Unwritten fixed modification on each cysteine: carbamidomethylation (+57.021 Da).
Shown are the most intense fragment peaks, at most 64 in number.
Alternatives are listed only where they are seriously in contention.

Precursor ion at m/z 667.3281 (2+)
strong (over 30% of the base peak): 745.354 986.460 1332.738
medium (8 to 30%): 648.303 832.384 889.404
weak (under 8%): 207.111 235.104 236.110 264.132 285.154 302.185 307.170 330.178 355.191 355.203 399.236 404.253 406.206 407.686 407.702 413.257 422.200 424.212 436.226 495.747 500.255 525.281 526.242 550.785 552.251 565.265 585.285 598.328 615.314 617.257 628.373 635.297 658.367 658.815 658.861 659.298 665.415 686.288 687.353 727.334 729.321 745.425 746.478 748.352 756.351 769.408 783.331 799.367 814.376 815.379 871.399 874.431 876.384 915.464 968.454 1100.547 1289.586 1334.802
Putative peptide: FSLPGSPPESMGK, secure, 99%
Mods: none; Elemental formula: C59H92N14O19S; Calculated mass: 1332.6384 Da; Error: +2.4 ppm
Peak assignments: 422.20 [y4], 648.30 [y6 +PE], 745.35 [y7 +P], 832.38 [y8 +S], 889.40 [y9 +G], 986.46 [y10 +P], 235.10 [b2 +FS], 727.33 [y7-H2O], 814.38 [y8-H2O], 407.69 [y8-H2O^2], 871.40 [y9-H2O], 968.45 [y10-H2O], 585.29 [y12-NH3^2], 330.18 [b3-H2O], 207.11 [a2], 658.82 [p-NH3^2]

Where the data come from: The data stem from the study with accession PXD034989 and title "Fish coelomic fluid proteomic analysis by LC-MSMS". Enzymatic digestion was performed using trypsin. Data were collected on timsTOF Pro.